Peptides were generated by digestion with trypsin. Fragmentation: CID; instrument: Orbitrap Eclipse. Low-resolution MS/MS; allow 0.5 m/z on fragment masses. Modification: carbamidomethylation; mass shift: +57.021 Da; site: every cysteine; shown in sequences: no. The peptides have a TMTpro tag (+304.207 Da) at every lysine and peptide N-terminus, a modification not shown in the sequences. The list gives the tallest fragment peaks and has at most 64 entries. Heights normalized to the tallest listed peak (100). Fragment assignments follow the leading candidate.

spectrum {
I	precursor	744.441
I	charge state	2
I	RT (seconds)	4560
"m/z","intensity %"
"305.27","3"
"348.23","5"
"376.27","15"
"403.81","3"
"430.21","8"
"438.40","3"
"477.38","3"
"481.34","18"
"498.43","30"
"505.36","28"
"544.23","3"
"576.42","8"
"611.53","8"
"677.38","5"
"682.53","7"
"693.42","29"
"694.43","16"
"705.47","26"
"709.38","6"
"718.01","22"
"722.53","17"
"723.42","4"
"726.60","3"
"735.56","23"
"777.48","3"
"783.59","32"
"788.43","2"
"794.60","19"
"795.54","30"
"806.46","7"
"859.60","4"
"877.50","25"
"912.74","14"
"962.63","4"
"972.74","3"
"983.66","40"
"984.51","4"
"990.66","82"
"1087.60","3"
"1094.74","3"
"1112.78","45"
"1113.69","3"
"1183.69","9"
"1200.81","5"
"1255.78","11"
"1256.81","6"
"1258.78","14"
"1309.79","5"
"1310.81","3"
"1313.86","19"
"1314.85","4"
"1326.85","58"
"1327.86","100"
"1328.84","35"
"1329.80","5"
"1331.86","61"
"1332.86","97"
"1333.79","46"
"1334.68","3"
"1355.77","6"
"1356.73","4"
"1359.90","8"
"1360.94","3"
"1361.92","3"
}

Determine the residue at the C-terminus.
It is arginine (R).

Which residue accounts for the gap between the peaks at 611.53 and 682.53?
With a residue mass of 71.04, alanine (A) matches the gap of 71.00.

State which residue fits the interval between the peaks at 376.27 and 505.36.
The spacing comes out at 129.09. That corresponds to glutamate (E), residue mass 129.04.

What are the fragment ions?
y4	498.43
y5	611.53
y6	682.53
y7	783.59
y8	912.74
y9	983.66
y10	1112.78
b1	376.27
b2	505.36
b3	576.42
b4	705.47
b5	806.46
b6	877.50
b7	990.66
b8	1087.60
b9	1200.81
b10	1313.86
y4-NH3	481.34
y10-H2O	1094.74
b5-H2O	788.43
b6-H2O	859.60
b7-H2O	972.74
b9-NH3	1183.69
a2	477.38
a4	677.38
a7	962.63
parent-H2O²⁺	735.56
y9 13C	984.51
y10 13C	1113.69
b10 13C	1314.85

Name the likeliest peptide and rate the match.
AEAETALPLLR
P(correct): 99%

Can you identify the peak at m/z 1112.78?
The signal at m/z 1112.78 corresponds to y10, namely the last 10 residues (EAETALPLLR), charge 1+.

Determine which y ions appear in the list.
y4, y5, y6, y7, y8, y9 and y10.